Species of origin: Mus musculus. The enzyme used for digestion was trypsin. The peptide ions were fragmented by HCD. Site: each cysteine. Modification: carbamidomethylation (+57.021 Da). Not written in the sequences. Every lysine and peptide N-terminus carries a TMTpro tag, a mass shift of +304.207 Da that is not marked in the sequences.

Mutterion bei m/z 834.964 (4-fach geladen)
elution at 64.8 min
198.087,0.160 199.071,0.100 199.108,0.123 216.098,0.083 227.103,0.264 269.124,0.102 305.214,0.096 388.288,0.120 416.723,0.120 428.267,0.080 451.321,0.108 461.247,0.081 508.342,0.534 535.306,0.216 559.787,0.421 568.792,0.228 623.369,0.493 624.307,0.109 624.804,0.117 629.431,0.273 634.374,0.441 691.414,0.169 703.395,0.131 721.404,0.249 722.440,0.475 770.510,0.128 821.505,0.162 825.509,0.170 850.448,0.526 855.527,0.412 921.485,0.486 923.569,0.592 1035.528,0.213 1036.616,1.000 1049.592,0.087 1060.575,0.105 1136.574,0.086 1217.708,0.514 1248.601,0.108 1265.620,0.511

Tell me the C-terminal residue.
Lysine, i.e. K.

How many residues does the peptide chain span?
Length: 23 residues.

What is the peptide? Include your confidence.
TEVSEANTEPEPVKPEGLVVN(deam)GK
Posterior probability: 99%
Other candidates: -

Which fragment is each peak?
m/z 451.32: y1
m/z 508.34: y2
m/z 623.37: y3
m/z 722.44: y4
m/z 821.51: y5
m/z 1217.71: y9
m/z 825.51: y10^2
m/z 923.57: y12^2
m/z 1036.62: y14^2
m/z 691.41: y14^3
m/z 535.31: b2
m/z 634.37: b3
m/z 721.40: b4
m/z 850.45: b5
m/z 921.49: b6
m/z 1035.53: b7
m/z 1136.57: b8
m/z 1265.62: b9
m/z 1060.58: b14^2
m/z 703.40: b4-H2O
m/z 1248.60: b9-NH3
m/z 198.09: internal NT-H2O
m/z 199.11: internal EP-CO
m/z 216.10: internal NT
m/z 227.10: internal EP
m/z 629.43: internal PVK
m/z 855.53: internal PEPVK
m/z 305.21: whole tag

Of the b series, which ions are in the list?
b2, b3, b4, b5, b6, b7, b8, b9 and b14.